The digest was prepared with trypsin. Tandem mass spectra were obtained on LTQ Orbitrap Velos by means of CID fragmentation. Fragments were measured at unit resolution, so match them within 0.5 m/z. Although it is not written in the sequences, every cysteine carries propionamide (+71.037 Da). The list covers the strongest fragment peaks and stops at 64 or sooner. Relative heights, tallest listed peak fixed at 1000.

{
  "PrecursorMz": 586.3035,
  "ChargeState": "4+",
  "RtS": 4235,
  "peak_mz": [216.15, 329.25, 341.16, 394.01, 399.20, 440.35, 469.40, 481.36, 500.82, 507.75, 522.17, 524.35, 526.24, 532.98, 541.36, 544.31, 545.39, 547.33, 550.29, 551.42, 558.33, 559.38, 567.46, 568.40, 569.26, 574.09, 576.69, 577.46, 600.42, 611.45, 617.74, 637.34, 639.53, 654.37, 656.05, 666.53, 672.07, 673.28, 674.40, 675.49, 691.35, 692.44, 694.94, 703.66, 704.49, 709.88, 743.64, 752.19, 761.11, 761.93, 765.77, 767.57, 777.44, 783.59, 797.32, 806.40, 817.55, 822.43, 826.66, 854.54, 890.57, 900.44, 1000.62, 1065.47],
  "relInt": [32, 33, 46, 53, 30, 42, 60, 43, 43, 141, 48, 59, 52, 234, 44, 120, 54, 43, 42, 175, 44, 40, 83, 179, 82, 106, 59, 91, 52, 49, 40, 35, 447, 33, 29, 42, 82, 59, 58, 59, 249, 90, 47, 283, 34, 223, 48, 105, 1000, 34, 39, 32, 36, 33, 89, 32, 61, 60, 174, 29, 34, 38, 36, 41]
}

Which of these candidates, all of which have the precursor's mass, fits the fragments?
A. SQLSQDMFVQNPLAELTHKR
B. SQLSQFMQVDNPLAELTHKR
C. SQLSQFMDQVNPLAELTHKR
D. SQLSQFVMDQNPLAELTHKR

C fits best.

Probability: 99%
Ion assignments: 216.15 -> b2, 329.25 -> b3, 399.20 -> b4-NH3, 440.35 -> y3, 507.75 -> y13+++, 532.98 -> y9++, 541.36 -> y4, 544.31 -> b5, 545.39 -> b5 isotope, 551.42 -> y14+++, 574.09 -> b10-H2O++, 639.53 -> y11++, 654.37 -> y5, 672.07 -> y17+++, 691.35 -> b6, 692.44 -> b6 isotope, 703.66 -> y12++, 709.88 -> y18+++, 761.11 -> y13++, 783.59 -> y6, 822.43 -> b7, 826.66 -> y14++, 854.54 -> y7, 1065.47 -> b9